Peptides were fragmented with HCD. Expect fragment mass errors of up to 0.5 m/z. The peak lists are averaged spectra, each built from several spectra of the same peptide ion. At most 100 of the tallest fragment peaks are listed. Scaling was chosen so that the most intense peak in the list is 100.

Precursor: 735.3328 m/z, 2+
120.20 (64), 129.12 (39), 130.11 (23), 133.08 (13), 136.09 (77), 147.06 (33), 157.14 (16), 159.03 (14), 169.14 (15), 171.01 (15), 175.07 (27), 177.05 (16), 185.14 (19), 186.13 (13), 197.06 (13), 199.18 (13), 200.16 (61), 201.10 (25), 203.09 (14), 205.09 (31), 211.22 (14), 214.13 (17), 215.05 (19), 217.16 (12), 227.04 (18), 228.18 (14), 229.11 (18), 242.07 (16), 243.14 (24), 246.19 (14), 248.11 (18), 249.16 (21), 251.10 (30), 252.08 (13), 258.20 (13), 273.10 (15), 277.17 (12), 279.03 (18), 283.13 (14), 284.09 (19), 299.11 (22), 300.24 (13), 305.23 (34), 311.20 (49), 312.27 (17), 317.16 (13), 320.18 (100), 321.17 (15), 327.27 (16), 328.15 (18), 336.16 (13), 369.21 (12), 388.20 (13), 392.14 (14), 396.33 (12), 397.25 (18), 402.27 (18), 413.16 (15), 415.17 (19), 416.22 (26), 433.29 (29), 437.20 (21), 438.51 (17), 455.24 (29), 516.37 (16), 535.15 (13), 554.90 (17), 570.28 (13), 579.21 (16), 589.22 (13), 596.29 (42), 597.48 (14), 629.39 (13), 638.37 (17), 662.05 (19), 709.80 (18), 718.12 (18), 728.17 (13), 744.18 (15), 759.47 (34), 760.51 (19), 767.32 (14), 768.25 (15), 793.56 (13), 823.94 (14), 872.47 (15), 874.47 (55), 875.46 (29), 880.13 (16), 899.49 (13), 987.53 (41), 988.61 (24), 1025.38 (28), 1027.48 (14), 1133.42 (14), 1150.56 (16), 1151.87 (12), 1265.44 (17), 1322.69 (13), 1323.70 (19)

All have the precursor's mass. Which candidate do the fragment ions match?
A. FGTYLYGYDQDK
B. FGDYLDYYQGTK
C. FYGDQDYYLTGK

B, namely FGDYLDYYQGTK. b and y ions that find a matching peak: 6 for A, 15 for B and 8 for C.

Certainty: near certain, 99%
Annotated peaks: 147.06: y1+ | 248.11: y2+ | 305.23: y3+ | 433.29: y4+ | 759.47: y6+ | 874.47: y7+ | 987.53: y8+ | 1150.56: y9+ | 1322.69: y11+ | 662.05: y11++ | 205.09: b2+ | 320.18: b3+ | 1323.70: b11+ | 129.12: y1-H2O+ | 416.22: y4-NH3+ | 455.24: a4+ | 596.29: b5+ or y5+ | 136.09: Imm-Y | 760.51: y6+ M+1 | 875.46: y7+ M+1 | 988.61: y8+ M+1